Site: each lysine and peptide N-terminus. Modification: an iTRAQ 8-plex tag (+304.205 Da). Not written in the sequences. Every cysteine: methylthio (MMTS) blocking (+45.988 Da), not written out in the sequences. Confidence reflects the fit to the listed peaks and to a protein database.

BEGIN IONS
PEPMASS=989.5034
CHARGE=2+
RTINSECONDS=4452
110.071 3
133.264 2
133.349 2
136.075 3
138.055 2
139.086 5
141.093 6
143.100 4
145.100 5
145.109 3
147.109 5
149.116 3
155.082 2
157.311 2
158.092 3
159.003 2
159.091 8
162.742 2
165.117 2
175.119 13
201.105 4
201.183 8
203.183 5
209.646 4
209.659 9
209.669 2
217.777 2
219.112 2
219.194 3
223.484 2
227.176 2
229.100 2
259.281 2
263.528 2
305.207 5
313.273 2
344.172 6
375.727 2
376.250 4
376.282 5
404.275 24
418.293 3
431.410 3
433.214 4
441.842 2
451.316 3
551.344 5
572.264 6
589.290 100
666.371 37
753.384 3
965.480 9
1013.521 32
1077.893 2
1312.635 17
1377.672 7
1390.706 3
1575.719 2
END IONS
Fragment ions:
158.092: y1-NH3
159.091: immonium W
175.119: y1
201.105: int PM-CO
229.100: int PM
344.172: y2-NH3
376.282: a1
404.275: b1
551.344: b2
572.264: y4-NH3
589.290: y4
666.371: b3
965.480: b6
1013.521: y8
1312.635: y11
Top hit: VFDPSDPVLDPMWR
Confidence: 85%
Close rivals: n/a
Molecular formula: C84[13C]7H136N21[15N]O25S; Mass error: -2.5 ppm; Matched intensity: 66%; Cleavages seen: 6 of 13; Precursor neutral mass: 1976.992 Da; Termini: one end was not made by the enzyme; Residues whose order the peaks leave open: P4-D6, P7-D10, P11-W13

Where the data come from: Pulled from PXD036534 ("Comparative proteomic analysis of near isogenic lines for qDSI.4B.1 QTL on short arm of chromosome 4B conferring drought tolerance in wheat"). In terms of species, the sample is from Triticum aestivum. Sample conditions: strain: near-isogenic line pair qDSI.4B.1-8; material: flag leaf; time: 7 days after anthesis; fraction: 8. Cleavage enzyme: trypsin. Instrument used: Q Exactive HF.